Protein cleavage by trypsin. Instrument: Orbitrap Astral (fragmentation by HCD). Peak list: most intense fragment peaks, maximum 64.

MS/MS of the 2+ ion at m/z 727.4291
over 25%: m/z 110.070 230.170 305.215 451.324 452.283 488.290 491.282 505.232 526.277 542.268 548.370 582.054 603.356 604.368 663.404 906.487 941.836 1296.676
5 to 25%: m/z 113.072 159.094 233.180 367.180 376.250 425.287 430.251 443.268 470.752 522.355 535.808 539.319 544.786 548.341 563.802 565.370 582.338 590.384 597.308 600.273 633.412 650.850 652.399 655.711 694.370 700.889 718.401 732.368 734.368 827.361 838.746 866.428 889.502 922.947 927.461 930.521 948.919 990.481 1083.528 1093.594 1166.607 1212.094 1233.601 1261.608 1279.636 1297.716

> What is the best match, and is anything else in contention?
(+304.21)-FIPEDPK(+304.21) [near certain]

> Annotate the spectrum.
305.215 cleaved tag
451.324 y1
452.283 b1
548.370 y2
565.370 b2
663.404 y3
889.502 y5
906.487 b5

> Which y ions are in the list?
y1, y2, y3 and y5.

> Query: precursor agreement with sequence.
The deviation from the calculated m/z of 727.4310 is -2.6 ppm.

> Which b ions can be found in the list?
b1, b2 and b5.

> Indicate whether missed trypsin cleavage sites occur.
Count: 0.